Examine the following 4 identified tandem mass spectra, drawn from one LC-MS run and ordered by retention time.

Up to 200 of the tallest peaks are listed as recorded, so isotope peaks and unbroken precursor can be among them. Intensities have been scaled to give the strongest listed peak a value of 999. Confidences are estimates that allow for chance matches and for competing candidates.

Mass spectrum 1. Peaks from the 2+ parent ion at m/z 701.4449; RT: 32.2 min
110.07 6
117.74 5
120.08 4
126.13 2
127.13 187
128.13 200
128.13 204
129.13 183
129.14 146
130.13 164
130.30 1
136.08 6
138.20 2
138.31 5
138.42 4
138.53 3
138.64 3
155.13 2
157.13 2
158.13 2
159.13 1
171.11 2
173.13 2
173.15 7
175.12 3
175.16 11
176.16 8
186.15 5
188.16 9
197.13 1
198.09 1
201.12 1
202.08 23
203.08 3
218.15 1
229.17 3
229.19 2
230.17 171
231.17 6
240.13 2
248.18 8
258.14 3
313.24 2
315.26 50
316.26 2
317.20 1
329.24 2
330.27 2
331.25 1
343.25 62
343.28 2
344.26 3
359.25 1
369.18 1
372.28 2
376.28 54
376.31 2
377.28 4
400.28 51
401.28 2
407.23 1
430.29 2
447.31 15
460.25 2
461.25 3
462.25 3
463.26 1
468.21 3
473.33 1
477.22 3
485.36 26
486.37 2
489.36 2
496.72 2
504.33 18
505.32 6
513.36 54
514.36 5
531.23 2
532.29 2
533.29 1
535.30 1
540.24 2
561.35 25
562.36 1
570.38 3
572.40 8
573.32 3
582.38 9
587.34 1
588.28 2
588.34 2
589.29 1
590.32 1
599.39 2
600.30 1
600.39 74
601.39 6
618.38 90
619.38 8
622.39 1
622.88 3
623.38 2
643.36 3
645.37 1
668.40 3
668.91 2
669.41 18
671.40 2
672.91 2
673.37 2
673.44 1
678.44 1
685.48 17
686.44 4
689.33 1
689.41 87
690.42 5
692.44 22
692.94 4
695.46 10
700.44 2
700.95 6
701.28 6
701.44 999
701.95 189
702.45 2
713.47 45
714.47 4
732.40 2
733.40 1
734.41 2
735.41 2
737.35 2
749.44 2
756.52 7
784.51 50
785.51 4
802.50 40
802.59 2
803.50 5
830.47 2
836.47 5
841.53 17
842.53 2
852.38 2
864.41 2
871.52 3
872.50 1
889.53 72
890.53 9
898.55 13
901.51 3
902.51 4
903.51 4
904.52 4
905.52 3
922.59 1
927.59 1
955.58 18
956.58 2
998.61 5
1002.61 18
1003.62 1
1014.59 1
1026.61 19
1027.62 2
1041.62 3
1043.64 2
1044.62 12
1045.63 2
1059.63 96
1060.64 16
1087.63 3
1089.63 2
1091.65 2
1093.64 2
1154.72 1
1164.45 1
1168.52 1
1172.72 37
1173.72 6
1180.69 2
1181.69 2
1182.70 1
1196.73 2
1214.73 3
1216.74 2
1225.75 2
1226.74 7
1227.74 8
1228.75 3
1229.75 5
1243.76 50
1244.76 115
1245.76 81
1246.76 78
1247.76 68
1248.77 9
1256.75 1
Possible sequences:
#1 [TMT6plex]-IGLSLAGGGAK[TMT6plex] (firm)
Modified residues: a TMT 6/10/11-plex tag on the N-terminus and a TMT 6/10/11-plex tag on K11
Molecular formula: C57[13C]8H114N14[15N]2O17
Error: -0.3 ppm
Share of listed intensity explained: 82%
Bonds covered: 10 of 10
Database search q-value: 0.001
Stretches of unproven order: none
What each peak is: 701.44 is precursor²⁺; 128.13 is reporter ion; 128.13 is reporter ion; 701.95 is precursor²⁺+i; 127.13 is reporter ion; 129.13 is reporter ion; 230.17 is intact tag; 130.13 is reporter ion; 129.14 is reporter ion; 1059.63 is y10; 618.38 is y5; 689.41 is y6; 600.39 is b4; 889.53 is y8; 343.25 is b1; 376.28 is y1; 513.36 is b3; 400.28 is b2; 784.51 is b6; 315.26 is a1; 713.47 is b5; 802.50 is y7; 485.36 is a3; 561.35 is y4; 692.44 is precursor-H2O²⁺; 1026.61 is b10; 504.33 is y3; 1002.61 is y9; 955.58 is b9; 685.48 is a5; 841.53 is b7; 1060.64 is y10+i; 447.31 is y2; 898.55 is b8; 695.46 is b5-H2O; 582.38 is b4-H2O; 890.53 is y8+i; 572.40 is a4; 619.38 is y5+i; 756.52 is a6; 601.39 is b4+i; 231.17 is intact tag+i; 690.42 is y6+i; 998.61 is a10; 514.36 is b3+i; 803.50 is y7+i; 785.51 is b6+i; 714.47 is b5+i; 692.94 is precursor-H2O²⁺+i; 377.28 is y1+i; 871.52 is y8-H2O; 1041.62 is y10-H2O; 344.26 is b1+i; 258.14 is int GLS; 1027.62 is b10+i; 401.28 is b2+i; 486.37 is a3+i; 842.53 is b7+i; 702.45 is precursor²⁺+2i; 956.58 is b9+i; 173.13 is int LS-CO; 240.13 is int GLS-H2O; 372.28 is a2; 171.11 is int GL; 430.29 is y2-NH3; 126.13 is reporter ion; 316.26 is a1+i; 201.12 is int LS; 1003.62 is y9+i; 562.36 is y4+i; 872.50 is y8-NH3; 359.25 is y1-NH3

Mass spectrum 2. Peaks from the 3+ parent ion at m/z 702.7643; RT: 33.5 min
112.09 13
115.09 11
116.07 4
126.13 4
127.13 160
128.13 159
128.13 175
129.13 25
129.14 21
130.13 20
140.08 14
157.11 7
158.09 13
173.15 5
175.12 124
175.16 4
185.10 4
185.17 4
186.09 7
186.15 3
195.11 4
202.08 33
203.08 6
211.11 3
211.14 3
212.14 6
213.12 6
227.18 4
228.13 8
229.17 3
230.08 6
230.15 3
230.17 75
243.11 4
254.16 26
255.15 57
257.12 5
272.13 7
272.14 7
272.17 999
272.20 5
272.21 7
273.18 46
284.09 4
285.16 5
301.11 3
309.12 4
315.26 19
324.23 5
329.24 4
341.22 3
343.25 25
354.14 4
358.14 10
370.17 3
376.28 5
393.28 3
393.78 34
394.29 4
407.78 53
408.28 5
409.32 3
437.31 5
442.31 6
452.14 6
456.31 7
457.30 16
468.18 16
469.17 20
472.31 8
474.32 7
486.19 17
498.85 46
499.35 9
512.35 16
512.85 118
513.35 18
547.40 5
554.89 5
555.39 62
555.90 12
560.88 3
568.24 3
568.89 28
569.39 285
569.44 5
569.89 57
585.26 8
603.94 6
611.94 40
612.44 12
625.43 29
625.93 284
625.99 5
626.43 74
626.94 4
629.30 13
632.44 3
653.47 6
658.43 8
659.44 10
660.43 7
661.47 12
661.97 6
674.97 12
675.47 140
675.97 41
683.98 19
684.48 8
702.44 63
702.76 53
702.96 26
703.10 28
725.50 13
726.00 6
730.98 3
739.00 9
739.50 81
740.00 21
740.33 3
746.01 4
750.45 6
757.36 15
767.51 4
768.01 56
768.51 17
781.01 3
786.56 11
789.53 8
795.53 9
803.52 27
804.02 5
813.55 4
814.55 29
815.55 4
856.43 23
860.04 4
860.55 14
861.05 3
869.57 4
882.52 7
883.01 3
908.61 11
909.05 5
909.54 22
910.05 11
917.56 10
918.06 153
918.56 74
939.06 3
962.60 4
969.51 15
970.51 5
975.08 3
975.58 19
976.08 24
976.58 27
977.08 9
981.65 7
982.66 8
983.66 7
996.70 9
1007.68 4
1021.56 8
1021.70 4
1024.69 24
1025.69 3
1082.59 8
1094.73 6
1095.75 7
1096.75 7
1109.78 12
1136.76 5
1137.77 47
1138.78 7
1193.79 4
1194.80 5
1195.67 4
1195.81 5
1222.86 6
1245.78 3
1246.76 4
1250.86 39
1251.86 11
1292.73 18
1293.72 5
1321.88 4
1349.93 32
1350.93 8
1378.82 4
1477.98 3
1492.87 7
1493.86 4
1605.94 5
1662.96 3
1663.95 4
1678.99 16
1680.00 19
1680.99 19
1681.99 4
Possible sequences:
#1 [TMT6plex]-INK[TMT6plex]PLLIVQGANDPR (firm)
Modified residues: a TMT 6/10/11-plex tag on the N-terminus and a TMT 6/10/11-plex tag on K3
Molecular formula: C89[13C]8H166N24[15N]2O25
Error: -0.8 ppm
Share of listed intensity explained: 79%
Bonds covered: 14 of 14
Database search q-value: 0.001
Stretches of unproven order: none
What each peak is: 272.17 is y2; 569.39 is b6²⁺; 625.93 is b7²⁺; 128.13 is reporter ion; 127.13 is reporter ion; 128.13 is reporter ion; 918.06 is b13²⁺; 675.47 is b8²⁺; 175.12 is y1; 512.85 is b5²⁺; 739.50 is b9²⁺; 230.17 is intact tag; 918.56 is b13²⁺+i; 626.43 is b7²⁺+i; 255.15 is y2-NH3; 569.89 is b6²⁺+i; 768.01 is b10²⁺; 407.78 is b3²⁺; 702.76 is precursor³⁺; 1137.77 is b6; 273.18 is y2+i; 675.97 is b8²⁺+i; 1250.86 is b7; 1349.93 is b8; 814.55 is b3; 703.10 is precursor³⁺+i; 803.52 is b11²⁺; 254.16 is y2-H2O; 343.25 is b1; 129.13 is reporter ion; 1024.69 is b5; 856.43 is y8; 909.54 is b13-NH3²⁺; 740.00 is b9²⁺+i; 129.14 is reporter ion; 130.13 is reporter ion; 315.26 is a1; 1292.73 is y12; 513.35 is b5²⁺+i; 768.51 is b10²⁺+i; 457.30 is b2; 757.36 is y7; 969.51 is y9; 860.55 is b12²⁺; 629.30 is y6; 158.09 is y1-NH3; 112.09 is imm. R-NH3; 1109.78 is a6; 910.05 is b13-NH3²⁺+i; 786.56 is a3; 1251.86 is b7+i; 358.14 is int GAND; 996.70 is a5; 1350.93 is b8+i; 472.31 is int NK[TMT6plex]; 228.13 is int VQ; 1082.59 is y10; 186.09 is int QG; 1138.78 is b6+i; 157.11 is y1-H2O; 456.31 is b4²⁺; 882.52 is y14²⁺; 1222.86 is a7; 230.08 is int ND; 285.16 is int VQG; 324.23 is int PLL; 257.12 is int QGA; 909.05 is b13-H2O²⁺; 804.02 is b11²⁺+i; 408.28 is b3²⁺+i; 437.31 is int PLLI; 970.51 is y9+i; 626.94 is b7²⁺+2i; 243.11 is int GAN; 227.18 is int LL; 815.55 is b3+i; 1195.67 is y11; 126.13 is reporter ion; 1477.98 is b9; 370.17 is y3-NH3; 861.05 is b12²⁺+i; 301.11 is int AND; 560.88 is b6-NH3²⁺; 1025.69 is b5+i; 883.01 is y14²⁺+i; 211.14 is int PL; 341.22 is int IVQ; 730.98 is b9-NH3²⁺

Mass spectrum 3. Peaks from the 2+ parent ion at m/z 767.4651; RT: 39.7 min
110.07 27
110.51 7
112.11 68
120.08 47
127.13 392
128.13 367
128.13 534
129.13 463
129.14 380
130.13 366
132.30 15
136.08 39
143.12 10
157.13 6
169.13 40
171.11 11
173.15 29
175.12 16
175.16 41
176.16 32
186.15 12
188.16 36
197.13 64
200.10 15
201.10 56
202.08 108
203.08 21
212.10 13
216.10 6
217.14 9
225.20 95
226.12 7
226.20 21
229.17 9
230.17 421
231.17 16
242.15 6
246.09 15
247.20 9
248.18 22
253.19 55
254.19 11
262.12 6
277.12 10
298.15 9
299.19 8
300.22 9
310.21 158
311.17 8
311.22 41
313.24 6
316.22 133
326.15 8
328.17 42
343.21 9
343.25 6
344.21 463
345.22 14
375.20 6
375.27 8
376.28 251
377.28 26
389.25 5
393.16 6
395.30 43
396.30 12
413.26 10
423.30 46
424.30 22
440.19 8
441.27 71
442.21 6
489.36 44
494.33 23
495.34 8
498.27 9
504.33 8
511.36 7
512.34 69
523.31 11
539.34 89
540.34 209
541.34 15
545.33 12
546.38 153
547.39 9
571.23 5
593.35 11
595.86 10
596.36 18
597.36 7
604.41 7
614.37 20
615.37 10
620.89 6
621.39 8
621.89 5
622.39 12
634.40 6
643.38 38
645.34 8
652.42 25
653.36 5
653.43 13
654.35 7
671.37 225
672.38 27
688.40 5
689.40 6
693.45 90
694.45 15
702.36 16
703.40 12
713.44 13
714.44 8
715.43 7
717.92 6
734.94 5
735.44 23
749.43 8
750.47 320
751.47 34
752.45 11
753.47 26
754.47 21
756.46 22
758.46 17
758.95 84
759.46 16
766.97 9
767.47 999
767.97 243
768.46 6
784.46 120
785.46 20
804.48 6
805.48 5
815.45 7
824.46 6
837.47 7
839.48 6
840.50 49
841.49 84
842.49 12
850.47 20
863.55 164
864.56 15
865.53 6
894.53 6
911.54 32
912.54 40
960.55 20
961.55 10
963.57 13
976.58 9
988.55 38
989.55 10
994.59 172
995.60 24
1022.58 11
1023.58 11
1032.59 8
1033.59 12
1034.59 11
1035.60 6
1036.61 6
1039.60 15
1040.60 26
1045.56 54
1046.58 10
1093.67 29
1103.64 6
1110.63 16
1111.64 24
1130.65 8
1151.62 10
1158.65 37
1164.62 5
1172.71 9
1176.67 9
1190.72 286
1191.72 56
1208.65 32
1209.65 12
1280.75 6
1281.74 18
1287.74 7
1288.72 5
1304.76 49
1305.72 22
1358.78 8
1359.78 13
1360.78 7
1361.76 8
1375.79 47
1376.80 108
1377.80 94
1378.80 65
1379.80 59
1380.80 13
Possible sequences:
#1 [TMT6plex]-NPVMIGFGIK[TMT6plex] (firm)
Modified residues: a TMT 6/10/11-plex tag on the N-terminus and a TMT 6/10/11-plex tag on K10
Molecular formula: C66[13C]8H122N14[15N]2O16S
Error: +0.1 ppm
Share of listed intensity explained: 75%
Bonds covered: 9 of 9
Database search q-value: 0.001
Stretches of unproven order: none
What each peak is: 767.47 is precursor²⁺; 128.13 is reporter ion; 129.13 is reporter ion; 344.21 is b1; 230.17 is intact tag; 127.13 is reporter ion; 129.14 is reporter ion; 128.13 is reporter ion; 130.13 is reporter ion; 750.47 is y5; 1190.72 is y9; 376.28 is y1; 767.97 is precursor²⁺+i; 671.37 is b4; 540.34 is b3; 994.59 is y7; 863.55 is y6; 546.38 is y3; 316.22 is a1; 784.46 is b5; 693.45 is y4; 758.95 is precursor-NH3²⁺; 841.49 is b6; 441.27 is b2; 512.34 is a3; 197.13 is int PV; 1191.72 is y9+i; 1045.56 is b8; 120.08 is imm. F; 489.36 is y2; 328.17 is int PVM; 169.13 is int PV-CO; 643.38 is a4; 988.55 is b7; 1158.65 is b9; 751.47 is y5+i; 1093.67 is y8; 672.38 is b4+i; 377.28 is y1+i; 995.60 is y7+i; 756.46 is a5; 785.46 is b5+i; 960.55 is a7; 758.46 is precursor-H2O²⁺; 759.46 is precursor-NH3²⁺+i; 231.17 is intact tag+i; 864.56 is y6+i; 541.34 is b3+i; 694.45 is y4+i; 345.22 is b1+i; 842.49 is b6+i; 523.31 is b3-NH3; 171.11 is int IG; 961.55 is a7+i; 1046.58 is b8+i; 143.12 is int IG-CO; 595.86 is y9²⁺; 989.55 is b7+i; 498.27 is int PVMIG; 547.39 is y3+i; 1130.65 is a9; 645.34 is int PVMIGF; 654.35 is b4-NH3; 375.20 is int IGFG; 824.46 is b6-NH3; 262.12 is int GFG; 653.36 is b4-H2O

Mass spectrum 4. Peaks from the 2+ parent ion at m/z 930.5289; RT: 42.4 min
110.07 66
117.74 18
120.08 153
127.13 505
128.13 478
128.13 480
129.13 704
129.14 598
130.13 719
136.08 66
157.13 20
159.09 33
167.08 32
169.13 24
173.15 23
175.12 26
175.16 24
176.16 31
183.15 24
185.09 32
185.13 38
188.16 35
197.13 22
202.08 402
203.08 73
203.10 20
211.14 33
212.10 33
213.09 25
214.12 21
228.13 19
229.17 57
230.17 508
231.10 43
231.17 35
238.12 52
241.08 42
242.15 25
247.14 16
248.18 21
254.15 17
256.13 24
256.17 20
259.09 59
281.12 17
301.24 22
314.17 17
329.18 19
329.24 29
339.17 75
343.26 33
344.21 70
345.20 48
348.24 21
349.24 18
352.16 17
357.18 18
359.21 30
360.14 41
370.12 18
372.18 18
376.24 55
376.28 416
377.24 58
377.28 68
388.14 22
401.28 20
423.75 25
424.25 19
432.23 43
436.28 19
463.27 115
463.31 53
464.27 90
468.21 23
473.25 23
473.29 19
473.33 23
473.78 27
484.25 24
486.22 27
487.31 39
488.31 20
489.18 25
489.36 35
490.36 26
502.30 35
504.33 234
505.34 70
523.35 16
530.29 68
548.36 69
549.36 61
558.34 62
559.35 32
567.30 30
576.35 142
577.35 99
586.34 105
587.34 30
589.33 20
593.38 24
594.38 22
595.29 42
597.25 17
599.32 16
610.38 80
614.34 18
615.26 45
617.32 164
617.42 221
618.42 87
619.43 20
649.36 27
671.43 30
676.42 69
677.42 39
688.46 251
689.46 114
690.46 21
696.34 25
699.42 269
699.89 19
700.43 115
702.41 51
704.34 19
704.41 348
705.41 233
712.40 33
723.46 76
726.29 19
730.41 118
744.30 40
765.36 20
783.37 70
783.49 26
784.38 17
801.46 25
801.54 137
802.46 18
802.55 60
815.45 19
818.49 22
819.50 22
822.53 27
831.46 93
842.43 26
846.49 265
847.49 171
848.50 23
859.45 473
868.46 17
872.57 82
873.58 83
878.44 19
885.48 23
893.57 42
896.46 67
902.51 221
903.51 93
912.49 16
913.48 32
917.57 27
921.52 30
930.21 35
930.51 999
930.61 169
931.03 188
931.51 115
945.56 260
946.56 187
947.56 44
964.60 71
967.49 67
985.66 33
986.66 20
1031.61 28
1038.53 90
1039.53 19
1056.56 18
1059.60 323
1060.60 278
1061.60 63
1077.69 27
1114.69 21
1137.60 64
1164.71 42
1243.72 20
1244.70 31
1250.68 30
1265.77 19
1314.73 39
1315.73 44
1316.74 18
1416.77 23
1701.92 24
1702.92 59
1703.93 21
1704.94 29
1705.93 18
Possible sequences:
#1 [TMT6plex]-DSYTSIAAVIFSK[TMT6plex] (firm)
Modified residues: a TMT 6/10/11-plex tag on the N-terminus and a TMT 6/10/11-plex tag on K13
Molecular formula: C80[13C]8H140N16[15N]2O25
Error: -0.7 ppm
Share of listed intensity explained: 34%
Bonds covered: 12 of 12
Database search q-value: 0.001
Stretches of unproven order: none
What each peak is: 130.13 is reporter ion; 129.13 is reporter ion; 129.14 is reporter ion; 230.17 is intact tag; 127.13 is reporter ion; 128.13 is reporter ion; 128.13 is reporter ion; 376.28 is y1; 120.08 is imm. F; 1038.53 is b8; 610.38 is y3; 723.46 is y4; 964.60 is y7; 783.37 is b5; 377.28 is y1+i; 896.46 is b6; 967.49 is b7; 136.08 is imm. Y; 1137.60 is b9; 463.31 is y2; 345.20 is b1; 432.23 is b2; 893.57 is y6; 595.29 is b3; 231.17 is intact tag+i; 921.52 is precursor-H2O²⁺; 1250.68 is b10; 567.30 is a3; 1077.69 is y8; 822.53 is y5; 696.34 is b4; 765.36 is b5-H2O; 1039.53 is b8+i; 878.44 is b6-H2O; 1265.77 is y10; 868.46 is a6; 784.38 is b5+i

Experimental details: Sampled organism(s): Chryseobacterium sp. P567. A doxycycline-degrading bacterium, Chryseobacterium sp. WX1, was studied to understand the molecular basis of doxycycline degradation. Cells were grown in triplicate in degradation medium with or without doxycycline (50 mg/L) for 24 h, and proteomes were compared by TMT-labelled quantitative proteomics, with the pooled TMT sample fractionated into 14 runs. Cells lysed in 8 M urea/1% SDS with sonication, BCA quantified, reduced, alkylated, digested; peptides TMT-labelled, pooled, fractionated by high-pH C18 UPLC; fractions analysed on Orbitrap Exploris 480. Conditions of this sample: strain: WX1; material: cells; time: 24 h; medium: doxycycline degradation medium. Enzyme: trypsin. Measured on Orbitrap Exploris 480 (HCD).